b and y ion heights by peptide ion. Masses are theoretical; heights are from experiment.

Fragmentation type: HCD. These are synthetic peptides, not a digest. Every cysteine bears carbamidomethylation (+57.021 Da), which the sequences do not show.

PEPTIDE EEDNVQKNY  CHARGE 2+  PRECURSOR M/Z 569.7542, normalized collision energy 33
  182.081 920 y1
  259.092 312 b2
  296.124 461 y2
  326.177 74 y5²⁺
  374.119 104 b3
  424.219 1000 y3
  488.162 227 b4
  552.278 534 y4
  587.231 243 b5
  651.346 192 y5
  715.289 71 b6
  765.389 132 y6
  880.416 310 y7
  957.427 118 b8

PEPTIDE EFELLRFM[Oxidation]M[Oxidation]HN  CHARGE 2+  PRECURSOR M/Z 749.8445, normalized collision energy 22
  133.061 88 y1
  270.120 224 y2
  277.118 52 b2
  406.161 142 b3
  417.155 160 y3
  519.245 90 b4
  547.268 256 y8²⁺
  564.190 82 y4
  611.789 165 y9²⁺
  632.329 47 b5
  683.818 1000 b10²⁺
  685.323 331 y10²⁺
  711.259 174 y5
  788.430 128 b6
  867.360 154 y6
  980.444 124 y7
  1082.534 104 b8
  1093.528 90 y8
  1222.571 70 y9
  1229.569 136 b9

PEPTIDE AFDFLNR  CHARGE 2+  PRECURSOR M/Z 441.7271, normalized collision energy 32
  175.119 111 y1
  219.113 142 b2
  275.161 7 y4²⁺
  289.162 88 y2
  334.140 82 b3
  402.246 174 y3
  406.208 2 y6²⁺
  481.208 1 b4
  549.314 565 y4
  664.341 1000 y5
  811.410 62 y6